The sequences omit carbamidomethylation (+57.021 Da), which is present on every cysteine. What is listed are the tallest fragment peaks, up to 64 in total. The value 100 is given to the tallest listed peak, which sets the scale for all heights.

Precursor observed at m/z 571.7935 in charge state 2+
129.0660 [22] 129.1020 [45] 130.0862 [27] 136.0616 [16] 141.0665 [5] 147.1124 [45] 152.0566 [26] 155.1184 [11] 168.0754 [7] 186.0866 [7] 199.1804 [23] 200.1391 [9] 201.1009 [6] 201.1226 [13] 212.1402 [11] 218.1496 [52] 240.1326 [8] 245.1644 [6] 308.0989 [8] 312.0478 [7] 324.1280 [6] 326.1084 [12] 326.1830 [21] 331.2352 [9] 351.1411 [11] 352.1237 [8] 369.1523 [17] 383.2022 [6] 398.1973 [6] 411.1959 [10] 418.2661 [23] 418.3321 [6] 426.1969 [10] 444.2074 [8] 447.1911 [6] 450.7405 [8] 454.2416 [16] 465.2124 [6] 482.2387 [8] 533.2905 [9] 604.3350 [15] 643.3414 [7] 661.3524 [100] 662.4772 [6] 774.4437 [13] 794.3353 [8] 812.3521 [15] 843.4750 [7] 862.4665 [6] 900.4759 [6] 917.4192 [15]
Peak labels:
| m/z | ion |
|---|---|
| 147.1124 | y1 +K |
| 218.1496 | y2 +A |
| 331.2352 | y3 +I |
| 418.2661 | y4 +S |
| 533.2905 | y5 +D |
| 604.3350 | y6 +A |
| 661.3524 | y7 +G |
| 774.4437 | y8 +I |
| 900.4759 | y10 +GS[Dehydrated] |
| 450.7405 | y10²⁺ |
| 129.0660 | b2 +AG |
| 186.0866 | b3 +G |
| 369.1523 | b6 +GGS[Dehydrated] |
| 482.2387 | b7 +I |
| 812.3521 | b11 |
| 129.1020 | y1-H2O |
| 130.0862 | y1-NH3 |
| 200.1391 | y2-H2O |
| 201.1226 | y2-NH3 |
| 643.3414 | y7-H2O |
| 168.0754 | b3-H2O |
| 351.1411 | b6-H2O |
| 794.3353 | b11-H2O |
| 454.2416 | a7 |
| 240.1326 | int. GS[Dehydrated]I |
Possible identities:
1. AGGGGS[Dehydrated]IGADSIAK (0.85)
2. none of these (0.15)
Mods: dehydration on S6
Molecular formula: C47H79N15O18
Calculated monoisotopic mass: 1141.5728 Da
Share of listed intensity explained: 66%
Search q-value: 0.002
Protein match: Extra-cytoplasmic Solute Receptor protein (bug, Q1LR19)
Precursor neutral mass: 1141.572 Da

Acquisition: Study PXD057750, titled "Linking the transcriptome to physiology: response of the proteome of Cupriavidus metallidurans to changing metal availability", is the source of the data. Taxonomy: Cupriavidus metallidurans CH34. Experimental condition: medium: Tris-buffered mineral salt medium with sodium gluconate. Proteolytic enzyme: trypsin. Measured on Orbitrap Exploris 480 (HCD).